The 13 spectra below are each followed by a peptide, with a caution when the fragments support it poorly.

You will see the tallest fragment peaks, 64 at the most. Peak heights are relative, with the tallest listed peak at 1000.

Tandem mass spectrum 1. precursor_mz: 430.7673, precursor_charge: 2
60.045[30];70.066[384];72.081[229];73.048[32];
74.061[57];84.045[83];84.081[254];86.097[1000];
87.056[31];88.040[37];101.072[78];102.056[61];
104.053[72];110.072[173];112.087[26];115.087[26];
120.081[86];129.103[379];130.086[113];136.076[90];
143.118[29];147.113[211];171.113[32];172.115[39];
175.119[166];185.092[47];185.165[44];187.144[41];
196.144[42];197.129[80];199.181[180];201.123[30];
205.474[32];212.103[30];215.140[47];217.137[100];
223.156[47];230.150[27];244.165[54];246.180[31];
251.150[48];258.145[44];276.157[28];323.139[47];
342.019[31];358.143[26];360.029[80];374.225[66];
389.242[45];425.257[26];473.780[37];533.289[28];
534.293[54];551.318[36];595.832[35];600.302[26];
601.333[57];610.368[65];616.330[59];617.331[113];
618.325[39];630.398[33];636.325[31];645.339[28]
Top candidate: unassigned

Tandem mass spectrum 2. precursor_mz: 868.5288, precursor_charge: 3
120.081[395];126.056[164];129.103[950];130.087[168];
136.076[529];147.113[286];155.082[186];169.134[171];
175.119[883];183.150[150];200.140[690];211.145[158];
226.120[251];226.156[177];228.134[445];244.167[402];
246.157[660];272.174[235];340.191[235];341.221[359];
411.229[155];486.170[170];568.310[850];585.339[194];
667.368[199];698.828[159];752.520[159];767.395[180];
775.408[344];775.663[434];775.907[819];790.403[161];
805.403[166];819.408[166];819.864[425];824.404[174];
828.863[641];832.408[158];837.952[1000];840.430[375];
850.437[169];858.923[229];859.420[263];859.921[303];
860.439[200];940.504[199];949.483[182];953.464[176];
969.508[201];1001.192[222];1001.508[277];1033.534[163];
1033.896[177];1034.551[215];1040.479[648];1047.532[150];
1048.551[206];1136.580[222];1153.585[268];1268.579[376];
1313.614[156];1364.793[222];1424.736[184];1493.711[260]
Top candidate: unidentified

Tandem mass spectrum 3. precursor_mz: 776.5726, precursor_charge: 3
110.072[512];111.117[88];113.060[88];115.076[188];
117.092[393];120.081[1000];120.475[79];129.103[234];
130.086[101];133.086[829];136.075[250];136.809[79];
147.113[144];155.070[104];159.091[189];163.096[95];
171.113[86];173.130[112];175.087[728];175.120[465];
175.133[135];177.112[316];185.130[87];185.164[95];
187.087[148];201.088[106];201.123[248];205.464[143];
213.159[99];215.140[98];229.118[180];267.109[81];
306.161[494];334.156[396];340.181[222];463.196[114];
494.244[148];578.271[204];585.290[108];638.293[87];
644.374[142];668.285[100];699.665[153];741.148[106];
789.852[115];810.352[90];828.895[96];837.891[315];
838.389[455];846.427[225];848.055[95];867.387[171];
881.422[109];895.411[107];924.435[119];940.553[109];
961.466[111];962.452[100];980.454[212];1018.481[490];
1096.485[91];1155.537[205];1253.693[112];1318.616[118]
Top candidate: none found

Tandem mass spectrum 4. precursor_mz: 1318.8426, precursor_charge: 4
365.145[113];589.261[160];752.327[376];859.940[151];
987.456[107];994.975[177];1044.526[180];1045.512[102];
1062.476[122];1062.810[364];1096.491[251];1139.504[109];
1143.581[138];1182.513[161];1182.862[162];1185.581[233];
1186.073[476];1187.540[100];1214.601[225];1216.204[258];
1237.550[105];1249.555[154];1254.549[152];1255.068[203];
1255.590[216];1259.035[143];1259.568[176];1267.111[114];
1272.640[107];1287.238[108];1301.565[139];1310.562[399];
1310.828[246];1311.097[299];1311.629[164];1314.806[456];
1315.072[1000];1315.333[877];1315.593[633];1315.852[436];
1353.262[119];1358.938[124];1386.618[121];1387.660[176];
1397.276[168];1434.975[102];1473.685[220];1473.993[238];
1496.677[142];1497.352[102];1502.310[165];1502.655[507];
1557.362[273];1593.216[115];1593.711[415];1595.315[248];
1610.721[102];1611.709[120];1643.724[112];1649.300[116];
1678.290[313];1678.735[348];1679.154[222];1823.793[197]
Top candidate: unidentified

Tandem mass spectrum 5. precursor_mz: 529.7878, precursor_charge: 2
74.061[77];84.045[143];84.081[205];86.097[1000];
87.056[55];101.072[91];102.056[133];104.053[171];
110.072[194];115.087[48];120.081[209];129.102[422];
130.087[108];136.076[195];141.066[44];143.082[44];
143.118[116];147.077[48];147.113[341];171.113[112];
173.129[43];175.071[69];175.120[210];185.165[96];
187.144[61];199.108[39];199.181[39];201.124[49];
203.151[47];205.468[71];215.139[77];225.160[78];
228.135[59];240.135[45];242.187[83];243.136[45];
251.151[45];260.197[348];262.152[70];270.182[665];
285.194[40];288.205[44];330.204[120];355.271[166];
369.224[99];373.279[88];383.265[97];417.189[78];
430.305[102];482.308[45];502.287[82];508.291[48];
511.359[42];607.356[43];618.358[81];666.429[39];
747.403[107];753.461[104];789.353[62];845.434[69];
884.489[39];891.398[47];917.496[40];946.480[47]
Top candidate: SSMSGLHLVK, 65%
What each peak is: y1 at 147.11 | y6 at 666.43 | y7 at 753.46 | b2 at 175.07 | y1-H2O at 129.10 | y1-NH3 at 130.09 | a2 at 147.08 | Imm-K-NH3 at 84.08 | Imm-L/I at 86.10 | Imm-M at 104.05 | Imm-H at 110.07

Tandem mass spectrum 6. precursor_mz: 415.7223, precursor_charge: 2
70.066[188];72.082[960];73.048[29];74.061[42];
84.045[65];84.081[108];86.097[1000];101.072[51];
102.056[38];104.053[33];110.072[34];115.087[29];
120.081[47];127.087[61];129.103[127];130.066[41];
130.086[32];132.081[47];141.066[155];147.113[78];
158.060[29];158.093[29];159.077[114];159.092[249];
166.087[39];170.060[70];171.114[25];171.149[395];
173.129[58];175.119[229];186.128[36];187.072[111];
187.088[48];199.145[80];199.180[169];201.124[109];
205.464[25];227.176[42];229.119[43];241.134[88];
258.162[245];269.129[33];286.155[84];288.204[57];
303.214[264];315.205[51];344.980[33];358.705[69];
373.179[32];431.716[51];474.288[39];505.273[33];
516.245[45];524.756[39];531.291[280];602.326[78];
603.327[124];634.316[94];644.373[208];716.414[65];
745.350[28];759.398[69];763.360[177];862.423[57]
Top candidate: ADLDQLR, 80%
What each peak is: y1 at 175.12 | y2 at 288.20 | y4 at 531.29 | y5 at 644.37 | y6 at 759.40 | b2 at 187.07 | y1-NH3 at 158.09 | a2 at 159.08 | Imm-Q-NH3 at 84.05 | Imm-L/I at 86.10 | Imm-Q at 101.07

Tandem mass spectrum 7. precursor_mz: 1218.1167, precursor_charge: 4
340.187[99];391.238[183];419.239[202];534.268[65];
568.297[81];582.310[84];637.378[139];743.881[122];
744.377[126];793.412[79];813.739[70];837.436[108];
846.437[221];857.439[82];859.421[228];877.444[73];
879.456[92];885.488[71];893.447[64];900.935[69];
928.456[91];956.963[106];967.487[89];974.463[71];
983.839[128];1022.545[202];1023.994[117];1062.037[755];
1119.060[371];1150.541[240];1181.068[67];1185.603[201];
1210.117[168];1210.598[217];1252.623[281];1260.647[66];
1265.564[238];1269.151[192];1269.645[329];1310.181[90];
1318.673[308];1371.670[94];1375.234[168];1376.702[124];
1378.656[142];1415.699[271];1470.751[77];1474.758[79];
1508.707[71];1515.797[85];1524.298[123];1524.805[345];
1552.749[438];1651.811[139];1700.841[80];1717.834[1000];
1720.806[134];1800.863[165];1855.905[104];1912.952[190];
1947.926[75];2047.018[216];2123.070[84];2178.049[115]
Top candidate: unassigned

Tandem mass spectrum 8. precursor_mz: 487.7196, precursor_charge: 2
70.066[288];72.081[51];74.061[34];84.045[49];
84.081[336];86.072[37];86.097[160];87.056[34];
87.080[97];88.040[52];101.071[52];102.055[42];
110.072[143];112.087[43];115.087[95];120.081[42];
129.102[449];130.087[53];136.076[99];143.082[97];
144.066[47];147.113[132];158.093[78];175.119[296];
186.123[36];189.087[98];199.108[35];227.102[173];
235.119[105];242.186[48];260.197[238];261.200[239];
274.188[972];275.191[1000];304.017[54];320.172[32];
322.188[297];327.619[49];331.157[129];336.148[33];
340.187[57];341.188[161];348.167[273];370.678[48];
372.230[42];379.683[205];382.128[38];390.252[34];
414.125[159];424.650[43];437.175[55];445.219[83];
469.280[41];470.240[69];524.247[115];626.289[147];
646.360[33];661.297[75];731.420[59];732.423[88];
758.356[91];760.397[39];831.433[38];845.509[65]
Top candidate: DTPHSDFR, 85%
Mods: none
Bonds covered: 5 of 7
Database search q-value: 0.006
Protein's organism: Homo sapiens
What each peak is: y1 at 175.12 | y2 at 322.19 | y4 at 524.25 | y5++ at 331.16 | y6 at 758.36 | y6++ at 379.68 | y1-NH3 at 158.09 | y6-H2O++ at 370.68 | a1 at 88.04 | a2 at 189.09 | int. PHSD at 437.18 | Imm-P at 70.07 | Imm-T at 74.06 | Imm-H at 110.07 | Imm-R-NH3 at 112.09 | Imm-F at 120.08

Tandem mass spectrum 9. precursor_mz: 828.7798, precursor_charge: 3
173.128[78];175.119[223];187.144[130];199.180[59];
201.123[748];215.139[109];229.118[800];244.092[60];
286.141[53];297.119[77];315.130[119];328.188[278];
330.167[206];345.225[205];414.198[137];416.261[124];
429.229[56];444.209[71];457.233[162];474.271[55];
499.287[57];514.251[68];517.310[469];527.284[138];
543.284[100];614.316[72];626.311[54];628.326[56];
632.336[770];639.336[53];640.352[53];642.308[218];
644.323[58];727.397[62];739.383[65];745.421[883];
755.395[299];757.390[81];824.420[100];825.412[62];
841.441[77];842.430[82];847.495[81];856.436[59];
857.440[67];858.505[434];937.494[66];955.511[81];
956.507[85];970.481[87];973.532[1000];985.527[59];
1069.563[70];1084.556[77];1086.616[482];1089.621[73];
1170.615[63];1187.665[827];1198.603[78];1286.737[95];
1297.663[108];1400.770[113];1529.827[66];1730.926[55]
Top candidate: no peptide assigned

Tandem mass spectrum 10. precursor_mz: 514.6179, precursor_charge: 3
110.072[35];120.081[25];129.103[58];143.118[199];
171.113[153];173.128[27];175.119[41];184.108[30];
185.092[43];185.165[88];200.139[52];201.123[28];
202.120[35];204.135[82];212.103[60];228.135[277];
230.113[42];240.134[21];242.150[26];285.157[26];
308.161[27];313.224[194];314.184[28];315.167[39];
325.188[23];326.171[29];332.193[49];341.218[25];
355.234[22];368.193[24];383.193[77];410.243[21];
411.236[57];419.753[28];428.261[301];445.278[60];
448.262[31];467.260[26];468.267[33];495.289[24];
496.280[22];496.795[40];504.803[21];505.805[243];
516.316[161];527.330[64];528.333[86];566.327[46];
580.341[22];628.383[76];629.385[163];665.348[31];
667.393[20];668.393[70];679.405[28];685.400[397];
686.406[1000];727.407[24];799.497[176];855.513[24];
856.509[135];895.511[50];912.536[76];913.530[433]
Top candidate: unknown

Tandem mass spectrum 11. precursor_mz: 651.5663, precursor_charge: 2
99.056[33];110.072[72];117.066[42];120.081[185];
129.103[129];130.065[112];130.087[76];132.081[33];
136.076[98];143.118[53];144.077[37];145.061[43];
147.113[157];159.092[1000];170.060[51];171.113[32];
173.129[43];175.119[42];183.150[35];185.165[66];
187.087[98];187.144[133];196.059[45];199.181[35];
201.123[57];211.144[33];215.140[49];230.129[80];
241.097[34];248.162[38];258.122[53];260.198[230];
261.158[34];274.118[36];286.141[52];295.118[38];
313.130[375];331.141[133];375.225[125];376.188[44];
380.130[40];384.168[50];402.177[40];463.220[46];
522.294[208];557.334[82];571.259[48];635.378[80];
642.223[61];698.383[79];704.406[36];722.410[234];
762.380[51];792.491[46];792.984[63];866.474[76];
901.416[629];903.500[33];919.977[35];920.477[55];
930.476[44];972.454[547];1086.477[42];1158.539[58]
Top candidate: unassigned

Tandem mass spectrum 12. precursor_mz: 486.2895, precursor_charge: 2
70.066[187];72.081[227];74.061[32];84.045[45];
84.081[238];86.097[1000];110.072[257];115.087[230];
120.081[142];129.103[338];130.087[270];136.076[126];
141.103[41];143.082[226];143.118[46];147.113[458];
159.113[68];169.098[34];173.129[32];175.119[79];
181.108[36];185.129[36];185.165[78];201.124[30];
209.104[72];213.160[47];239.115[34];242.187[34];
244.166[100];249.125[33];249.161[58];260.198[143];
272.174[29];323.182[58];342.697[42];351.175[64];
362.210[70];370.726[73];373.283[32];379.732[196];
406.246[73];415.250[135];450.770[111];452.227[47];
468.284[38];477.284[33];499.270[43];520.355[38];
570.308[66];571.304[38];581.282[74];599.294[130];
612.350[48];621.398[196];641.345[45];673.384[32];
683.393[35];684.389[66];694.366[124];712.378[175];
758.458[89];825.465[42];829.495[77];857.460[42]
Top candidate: KVC[Carbamidomethyl]PNIIK, 40%; else DRQQAILK, 10%
What each peak is for the leading candidate: y1 at 147.11 | y2 at 260.20 | y3 at 373.28 | y4++ at 244.17 | b5 at 599.29 | b6 at 712.38 | b7 at 825.47 | y1-H2O at 129.10 | y1-NH3 at 130.09 | y2-H2O at 242.19 | b5-H2O at 581.28 | b6-H2O at 694.37 | a5 at 571.30 | a6 at 684.39 | p-H2O++ at 477.28 | Imm-P at 70.07 | Imm-V at 72.08 | Imm-K-NH3 at 84.08 | Imm-L/I at 86.10

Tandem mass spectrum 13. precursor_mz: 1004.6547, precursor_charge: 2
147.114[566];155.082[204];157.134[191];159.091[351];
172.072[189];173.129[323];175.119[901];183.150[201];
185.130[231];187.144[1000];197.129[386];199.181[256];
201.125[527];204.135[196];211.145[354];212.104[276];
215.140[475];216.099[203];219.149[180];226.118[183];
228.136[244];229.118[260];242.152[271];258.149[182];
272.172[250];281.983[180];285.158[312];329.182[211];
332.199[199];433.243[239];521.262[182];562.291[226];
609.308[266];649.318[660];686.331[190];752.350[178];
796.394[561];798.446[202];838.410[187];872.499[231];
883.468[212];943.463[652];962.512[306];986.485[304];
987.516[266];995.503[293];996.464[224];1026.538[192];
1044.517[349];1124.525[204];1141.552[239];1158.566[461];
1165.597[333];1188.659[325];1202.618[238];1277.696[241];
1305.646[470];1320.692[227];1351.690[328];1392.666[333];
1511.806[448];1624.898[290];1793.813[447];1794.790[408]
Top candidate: not identified

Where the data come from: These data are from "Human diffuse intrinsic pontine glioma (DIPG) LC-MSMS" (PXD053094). Organism: Homo sapiens. The study examines how H3.3K27M oncohistones drive CREB5/ID1 expression to sustain stem-like states in diffuse intrinsic pontine glioma cells, and how CREB5 cooperates with BRG1. Flag-tag immunoprecipitation coupled with mass spectrometry was used to identify interaction partners of a Flag-tagged bait, compared with an empty-vector control. Conditions of this sample: material: anti-Flag immunoprecipitate from whole-cell lysate; extract: Flag affinity pull-down, SDS-PAGE gel bands. Digestion: trypsin. Instrument and fragmentation method: Q Exactive HF, HCD.